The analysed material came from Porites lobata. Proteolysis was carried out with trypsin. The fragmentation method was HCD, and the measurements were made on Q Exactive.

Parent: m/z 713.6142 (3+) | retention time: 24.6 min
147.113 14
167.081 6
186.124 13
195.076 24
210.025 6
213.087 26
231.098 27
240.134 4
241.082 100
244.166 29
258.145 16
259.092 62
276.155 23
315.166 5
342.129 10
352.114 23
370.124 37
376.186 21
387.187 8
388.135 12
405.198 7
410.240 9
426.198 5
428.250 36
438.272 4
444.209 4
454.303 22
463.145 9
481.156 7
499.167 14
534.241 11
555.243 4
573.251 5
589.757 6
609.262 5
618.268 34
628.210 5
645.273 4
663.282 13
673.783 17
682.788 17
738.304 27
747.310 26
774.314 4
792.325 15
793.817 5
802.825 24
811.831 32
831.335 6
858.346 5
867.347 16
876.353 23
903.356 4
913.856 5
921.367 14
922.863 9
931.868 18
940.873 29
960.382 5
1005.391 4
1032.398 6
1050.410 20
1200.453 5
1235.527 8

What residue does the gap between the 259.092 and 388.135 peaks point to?
Here the gap is 129.043, a match for glutamate (E) with its residue mass of 129.043.

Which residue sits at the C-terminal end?
K = lysine.

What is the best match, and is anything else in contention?
- EEEEEEEGKEEEEEEEK 0.99

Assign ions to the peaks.
147.11: y1, 186.12: internal GK, 231.10: a2, 241.08: b2-H2O, 258.15: y2-H2O, 259.09: b2, 276.16: y2, 315.17: internal EGK, 370.12: b3-H2O, 387.19: y3-H2O, 388.14: b3, 405.20: y3, 444.21: internal EEGK, 499.17: b4-H2O, 534.24: y4, 589.76: y9²⁺, 609.26: y10-H2O²⁺, 618.27: y10²⁺, 628.21: b5-H2O, 645.27: y5-H2O, 663.28: y5, 673.78: y11-H2O²⁺, 682.79: y11²⁺, 738.30: y12-H2O²⁺, 747.31: y12²⁺, 774.31: y6-H2O, 792.33: y6, 802.83: y13-H2O²⁺, 811.83: y13²⁺, 867.35: y14-H2O²⁺, 876.35: y14²⁺, 903.36: y7-H2O, 921.37: y7, 931.87: y15-H2O²⁺, 940.87: y15²⁺, 1005.39: y16²⁺, 1032.40: y8-H2O, 1050.41: y8, 1200.45: b10-H2O, 1235.53: y10

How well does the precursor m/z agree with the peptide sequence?
m/z calculated: 713.6134. Resulting error: +1.2 ppm.

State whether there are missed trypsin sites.
No cut occurred after K9, so the count is 1.

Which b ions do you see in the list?
b2 and b3.

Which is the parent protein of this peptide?
Uncharacterized protein (PLOB_00025188, A0ABN8MY22), residues 43 to 59.